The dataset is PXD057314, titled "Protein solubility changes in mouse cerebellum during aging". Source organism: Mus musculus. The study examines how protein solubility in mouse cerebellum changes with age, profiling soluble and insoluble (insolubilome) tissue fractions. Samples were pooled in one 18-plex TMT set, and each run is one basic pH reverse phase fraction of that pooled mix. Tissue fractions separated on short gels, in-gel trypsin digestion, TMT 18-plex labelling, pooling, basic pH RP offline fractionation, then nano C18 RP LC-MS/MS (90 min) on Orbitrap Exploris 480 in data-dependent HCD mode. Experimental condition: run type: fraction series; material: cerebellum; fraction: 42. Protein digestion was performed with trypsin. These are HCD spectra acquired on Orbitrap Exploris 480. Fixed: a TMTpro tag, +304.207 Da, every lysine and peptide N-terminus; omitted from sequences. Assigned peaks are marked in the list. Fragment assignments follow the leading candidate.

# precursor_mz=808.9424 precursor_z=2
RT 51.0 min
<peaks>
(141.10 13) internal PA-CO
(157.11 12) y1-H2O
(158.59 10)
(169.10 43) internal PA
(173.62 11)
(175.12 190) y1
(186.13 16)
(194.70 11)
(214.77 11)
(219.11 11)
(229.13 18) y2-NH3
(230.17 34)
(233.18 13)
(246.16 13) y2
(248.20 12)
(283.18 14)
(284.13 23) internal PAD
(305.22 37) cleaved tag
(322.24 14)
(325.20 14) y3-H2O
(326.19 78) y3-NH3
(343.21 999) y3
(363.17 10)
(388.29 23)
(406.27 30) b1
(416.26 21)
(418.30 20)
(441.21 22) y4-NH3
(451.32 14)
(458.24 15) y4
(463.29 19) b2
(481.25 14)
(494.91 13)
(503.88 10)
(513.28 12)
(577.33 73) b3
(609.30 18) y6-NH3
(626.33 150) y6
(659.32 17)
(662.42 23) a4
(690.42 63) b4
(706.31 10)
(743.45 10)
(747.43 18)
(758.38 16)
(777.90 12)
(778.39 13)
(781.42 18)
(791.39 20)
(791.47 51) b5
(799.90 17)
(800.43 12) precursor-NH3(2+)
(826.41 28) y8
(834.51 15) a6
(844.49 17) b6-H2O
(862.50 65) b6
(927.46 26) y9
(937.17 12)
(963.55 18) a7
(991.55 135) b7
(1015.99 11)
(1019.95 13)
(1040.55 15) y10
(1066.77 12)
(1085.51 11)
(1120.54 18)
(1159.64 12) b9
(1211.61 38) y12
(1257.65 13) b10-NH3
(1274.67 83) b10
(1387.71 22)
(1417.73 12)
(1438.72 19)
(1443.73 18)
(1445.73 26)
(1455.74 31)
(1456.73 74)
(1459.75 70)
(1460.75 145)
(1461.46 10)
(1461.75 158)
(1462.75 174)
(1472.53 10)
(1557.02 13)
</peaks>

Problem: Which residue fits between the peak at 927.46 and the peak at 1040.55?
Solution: A difference of 113.09 is observed; it matches leucine or isoleucine (L/I), residue mass 113.08.

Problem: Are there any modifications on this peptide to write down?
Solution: No, nothing to report.

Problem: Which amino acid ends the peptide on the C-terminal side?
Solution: Arginine (R)

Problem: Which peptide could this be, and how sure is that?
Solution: TGNLTAEPADPAR, 99%

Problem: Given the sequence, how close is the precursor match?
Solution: m/z (calc) = 808.9318; error = +13.1 ppm.

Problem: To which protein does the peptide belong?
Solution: Codanin-1 (Cdan1, Q8CC12), residues 288 to 300.

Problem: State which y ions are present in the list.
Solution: y1, y2, y3, y4, y6, y8, y9, y10 and y12.